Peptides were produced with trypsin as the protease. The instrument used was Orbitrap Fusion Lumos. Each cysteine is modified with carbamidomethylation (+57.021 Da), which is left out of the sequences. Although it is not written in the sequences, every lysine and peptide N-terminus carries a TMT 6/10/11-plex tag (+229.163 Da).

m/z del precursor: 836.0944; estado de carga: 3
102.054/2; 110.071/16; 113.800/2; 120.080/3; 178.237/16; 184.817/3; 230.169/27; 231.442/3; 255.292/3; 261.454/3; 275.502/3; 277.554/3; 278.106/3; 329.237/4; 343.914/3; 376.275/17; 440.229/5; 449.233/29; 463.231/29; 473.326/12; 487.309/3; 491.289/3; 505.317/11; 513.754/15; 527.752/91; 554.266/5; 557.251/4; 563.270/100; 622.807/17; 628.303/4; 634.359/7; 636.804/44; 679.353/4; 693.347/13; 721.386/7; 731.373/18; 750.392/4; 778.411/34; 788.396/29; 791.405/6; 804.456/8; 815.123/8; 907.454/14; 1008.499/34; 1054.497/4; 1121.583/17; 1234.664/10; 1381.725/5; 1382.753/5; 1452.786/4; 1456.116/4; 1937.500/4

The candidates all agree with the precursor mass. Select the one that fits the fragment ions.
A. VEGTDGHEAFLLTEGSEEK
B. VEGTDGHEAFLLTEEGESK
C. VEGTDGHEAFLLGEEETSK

Pick A, VEGTDGHEAFLLTEGSEEK.

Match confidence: very high
Peaks accounted for: imm E at 102.05, imm H at 110.07, imm F at 120.08, cleaved tag at 230.17, b1+ at 329.24, y1+ at 376.28, b7++ at 463.23, a3+ at 487.31, y2+ at 505.32, b8++ at 527.75, b9-H2O++ at 554.27, b9++ at 563.27, y3+ at 634.36, b10++ at 636.80, b11++ at 693.35, y4+ at 721.39, b5+ at 731.37, y5+ at 778.41, b6+ at 788.40, y12++ at 791.41, y6+ at 907.45, y7+ at 1008.50, b8+ at 1054.50, y8+ at 1121.58, y9+ at 1234.66, y10+ at 1381.73